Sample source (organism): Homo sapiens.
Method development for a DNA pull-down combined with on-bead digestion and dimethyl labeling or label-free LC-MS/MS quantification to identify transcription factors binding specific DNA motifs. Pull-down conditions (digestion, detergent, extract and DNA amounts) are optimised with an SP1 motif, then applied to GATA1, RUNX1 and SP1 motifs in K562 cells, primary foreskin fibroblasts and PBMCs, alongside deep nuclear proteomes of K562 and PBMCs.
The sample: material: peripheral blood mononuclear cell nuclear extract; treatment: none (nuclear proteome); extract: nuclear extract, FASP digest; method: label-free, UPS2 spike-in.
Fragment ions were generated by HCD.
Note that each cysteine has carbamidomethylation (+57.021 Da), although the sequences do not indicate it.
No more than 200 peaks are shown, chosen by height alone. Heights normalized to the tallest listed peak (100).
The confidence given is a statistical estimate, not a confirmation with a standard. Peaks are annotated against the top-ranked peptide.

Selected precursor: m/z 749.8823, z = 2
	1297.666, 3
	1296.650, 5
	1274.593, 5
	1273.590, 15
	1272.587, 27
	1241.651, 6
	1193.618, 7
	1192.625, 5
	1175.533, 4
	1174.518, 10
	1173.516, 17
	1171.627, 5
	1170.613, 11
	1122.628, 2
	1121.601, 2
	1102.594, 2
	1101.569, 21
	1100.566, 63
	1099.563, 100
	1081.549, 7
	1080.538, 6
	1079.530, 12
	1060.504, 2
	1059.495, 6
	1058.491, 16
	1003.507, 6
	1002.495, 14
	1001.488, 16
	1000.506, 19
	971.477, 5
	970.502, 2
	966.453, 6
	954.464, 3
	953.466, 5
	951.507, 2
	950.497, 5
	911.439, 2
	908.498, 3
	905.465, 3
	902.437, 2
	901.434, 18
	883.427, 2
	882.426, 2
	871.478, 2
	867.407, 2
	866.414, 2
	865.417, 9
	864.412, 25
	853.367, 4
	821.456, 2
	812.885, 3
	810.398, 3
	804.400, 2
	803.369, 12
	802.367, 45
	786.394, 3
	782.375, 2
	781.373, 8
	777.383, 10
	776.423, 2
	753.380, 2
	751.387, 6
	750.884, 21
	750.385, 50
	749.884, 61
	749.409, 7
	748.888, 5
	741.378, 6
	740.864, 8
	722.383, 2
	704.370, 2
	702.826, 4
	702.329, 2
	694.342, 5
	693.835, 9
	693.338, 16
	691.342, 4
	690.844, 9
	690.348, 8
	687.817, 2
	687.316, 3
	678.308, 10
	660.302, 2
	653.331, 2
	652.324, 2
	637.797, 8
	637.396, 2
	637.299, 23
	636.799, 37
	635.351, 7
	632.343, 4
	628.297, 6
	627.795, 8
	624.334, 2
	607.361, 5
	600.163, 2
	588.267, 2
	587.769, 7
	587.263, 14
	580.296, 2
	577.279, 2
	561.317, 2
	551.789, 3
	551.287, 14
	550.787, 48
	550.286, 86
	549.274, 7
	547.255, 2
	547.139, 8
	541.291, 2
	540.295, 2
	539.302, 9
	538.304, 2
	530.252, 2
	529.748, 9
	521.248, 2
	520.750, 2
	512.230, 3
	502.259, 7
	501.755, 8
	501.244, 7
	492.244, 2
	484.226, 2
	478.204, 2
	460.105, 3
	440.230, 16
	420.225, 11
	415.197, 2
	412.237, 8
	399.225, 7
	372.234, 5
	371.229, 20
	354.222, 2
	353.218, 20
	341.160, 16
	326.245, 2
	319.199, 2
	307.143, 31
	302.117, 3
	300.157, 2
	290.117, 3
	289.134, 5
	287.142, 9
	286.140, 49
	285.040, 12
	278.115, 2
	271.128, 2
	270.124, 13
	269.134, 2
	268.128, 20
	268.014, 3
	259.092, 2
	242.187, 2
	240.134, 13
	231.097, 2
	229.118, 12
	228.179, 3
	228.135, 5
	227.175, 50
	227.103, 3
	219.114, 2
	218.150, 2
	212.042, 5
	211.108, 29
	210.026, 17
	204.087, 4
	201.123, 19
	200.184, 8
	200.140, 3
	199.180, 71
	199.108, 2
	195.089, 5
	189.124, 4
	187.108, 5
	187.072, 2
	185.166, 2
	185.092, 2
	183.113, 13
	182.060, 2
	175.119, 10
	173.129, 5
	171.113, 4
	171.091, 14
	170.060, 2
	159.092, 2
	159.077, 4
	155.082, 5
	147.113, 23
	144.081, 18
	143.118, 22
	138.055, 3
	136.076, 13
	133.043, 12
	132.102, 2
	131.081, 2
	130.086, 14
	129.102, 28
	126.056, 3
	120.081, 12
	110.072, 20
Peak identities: 147.113: y1, 307.143: y2, 420.225: y3, 549.274: y4, 678.308: y5, 777.383: y6, 864.412: y7, 1001.488: y8, 501.244: y8(2+), 1058.491: y9, 529.748: y9(2+), 1173.516: y10, 587.263: y10(2+), 1272.587: y11, 636.799: y11(2+), 693.338: y12(2+), 227.175: b2, 326.245: b3, 635.351: b6, 722.383: b7, 821.456: b8, 950.497: b9, 1079.530: b10, 1192.625: b11, 129.102: y1-H2O, 130.086: y1-NH3, 289.134: y2-H2O, 290.117: y2-NH3, 660.302: y5-H2O, 520.750: y9-H2O(2+), 627.795: y11-H2O(2+), 704.370: b7-H2O, 199.180: a2, 740.864: p-H2O(2+), 741.378: p-NH3(2+), 749.884: p(2+), 110.072: immonium H, 133.043: immonium C(cam), 200.184: a2 isotope, 228.179: b2 isotope, 521.248: y9-H2O(2+) isotope, 530.252: y9(2+) isotope, 587.769: y10(2+) isotope, 588.267: y10(2+) 2nd isotope, 628.297: y11-H2O(2+) isotope, 637.299: y11(2+) isotope, 637.797: y11(2+) 2nd isotope, 693.835: y12(2+) isotope, 694.342: y12(2+) 2nd isotope, 750.385: p(2+) isotope, 750.884: p(2+) 2nd isotope, 751.387: p(2+) 3rd isotope, 865.417: y7 isotope, 866.414: y7 2nd isotope, 951.507: b9 isotope, 1002.495: y8 isotope, 1003.507: y8 2nd isotope, 1059.495: y9 isotope, 1060.504: y9 2nd isotope, 1080.538: b10 isotope, 1081.549: b10 2nd isotope, 1174.518: y10 isotope, 1193.618: b11 isotope, 1273.590: y11 isotope, 1274.593: y11 2nd isotope
Suggested sequence: IIVDGHSVEELCK
Chance of being right: 0.99
Precursor error: +0.2 ppm
Source protein: Transketolase (TKT, P29401)
Residues: 214-226
Observed mass: 1497.750 Da
Residues whose order the peaks leave open: none